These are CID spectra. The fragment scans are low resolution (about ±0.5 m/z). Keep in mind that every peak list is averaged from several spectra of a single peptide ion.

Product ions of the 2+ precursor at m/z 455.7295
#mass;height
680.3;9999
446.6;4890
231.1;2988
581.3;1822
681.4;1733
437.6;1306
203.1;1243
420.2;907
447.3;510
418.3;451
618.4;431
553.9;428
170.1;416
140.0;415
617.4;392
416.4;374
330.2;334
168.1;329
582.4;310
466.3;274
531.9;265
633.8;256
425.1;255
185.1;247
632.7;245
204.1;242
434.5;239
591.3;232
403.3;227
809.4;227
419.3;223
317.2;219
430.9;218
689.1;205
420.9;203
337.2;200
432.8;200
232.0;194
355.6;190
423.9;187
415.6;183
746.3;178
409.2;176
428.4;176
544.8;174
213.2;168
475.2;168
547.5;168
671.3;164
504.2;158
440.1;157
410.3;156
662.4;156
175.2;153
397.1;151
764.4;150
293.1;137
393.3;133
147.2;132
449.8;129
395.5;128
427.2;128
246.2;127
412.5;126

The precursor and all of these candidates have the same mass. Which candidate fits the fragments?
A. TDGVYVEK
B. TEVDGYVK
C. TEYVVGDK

Which one? B, TEVDGYVK. A count of matched b and y ions gives 3 for A, 10 for B and 6 for C.

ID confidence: 99%
Peak identities:
mz,ion
203.1,a2+
231.1,b2+
330.2,b3+
446.6,prec-H2O++
466.3,y4+
581.3,y5+
582.4,y5+ isotope
680.3,y6+
681.4,y6+ isotope
809.4,y7+